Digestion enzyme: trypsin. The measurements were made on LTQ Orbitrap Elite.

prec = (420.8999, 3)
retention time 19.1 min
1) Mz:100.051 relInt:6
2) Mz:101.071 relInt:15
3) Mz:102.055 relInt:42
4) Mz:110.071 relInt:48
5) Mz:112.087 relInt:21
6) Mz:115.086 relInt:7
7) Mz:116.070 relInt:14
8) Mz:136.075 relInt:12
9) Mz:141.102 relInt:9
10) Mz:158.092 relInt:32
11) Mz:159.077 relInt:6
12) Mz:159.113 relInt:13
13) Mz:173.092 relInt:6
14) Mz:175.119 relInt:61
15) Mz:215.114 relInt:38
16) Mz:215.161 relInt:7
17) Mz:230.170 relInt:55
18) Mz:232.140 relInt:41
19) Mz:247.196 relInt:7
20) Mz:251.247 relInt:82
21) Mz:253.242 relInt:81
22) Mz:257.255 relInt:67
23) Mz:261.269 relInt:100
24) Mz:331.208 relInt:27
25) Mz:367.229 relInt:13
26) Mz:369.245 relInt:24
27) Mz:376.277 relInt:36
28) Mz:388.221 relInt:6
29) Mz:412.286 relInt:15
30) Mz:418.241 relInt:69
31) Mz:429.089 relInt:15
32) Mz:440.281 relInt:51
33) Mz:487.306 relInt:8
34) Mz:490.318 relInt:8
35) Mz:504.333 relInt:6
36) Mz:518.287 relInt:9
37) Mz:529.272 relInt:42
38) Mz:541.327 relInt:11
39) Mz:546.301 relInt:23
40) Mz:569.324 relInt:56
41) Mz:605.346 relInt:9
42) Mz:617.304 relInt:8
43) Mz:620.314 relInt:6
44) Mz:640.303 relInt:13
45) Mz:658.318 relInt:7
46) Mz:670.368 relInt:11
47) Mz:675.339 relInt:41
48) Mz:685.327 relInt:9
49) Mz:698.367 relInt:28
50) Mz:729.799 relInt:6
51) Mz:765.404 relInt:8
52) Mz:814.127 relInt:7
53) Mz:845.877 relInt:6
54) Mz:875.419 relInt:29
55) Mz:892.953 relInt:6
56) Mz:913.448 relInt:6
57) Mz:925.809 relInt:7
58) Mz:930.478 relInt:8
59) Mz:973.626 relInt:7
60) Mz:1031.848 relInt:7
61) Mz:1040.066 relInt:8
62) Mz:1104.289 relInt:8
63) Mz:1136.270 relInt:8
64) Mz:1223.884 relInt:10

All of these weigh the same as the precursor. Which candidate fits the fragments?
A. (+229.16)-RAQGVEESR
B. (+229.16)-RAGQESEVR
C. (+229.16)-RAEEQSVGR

C: (+229.16)-RAEEQSVGR.

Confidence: 99%
Fragment annotation: {"101.07": "imm Q", "102.06": "imm E", "112.09": "imm R-NH3", "158.09": "y1-NH3", "175.12": "y1", "215.11": "y2-NH3", "230.17": "whole tag", "232.14": "y2", "331.21": "y3", "418.24": "y4", "440.28": "b2-NH3", "529.27": "y5-NH3", "546.30": "y5", "569.32": "b3-NH3", "658.32": "y6-NH3", "675.34": "y6", "698.37": "b4-NH3", "875.42": "y8", "913.45": "b6-NH3", "930.48": "b6"}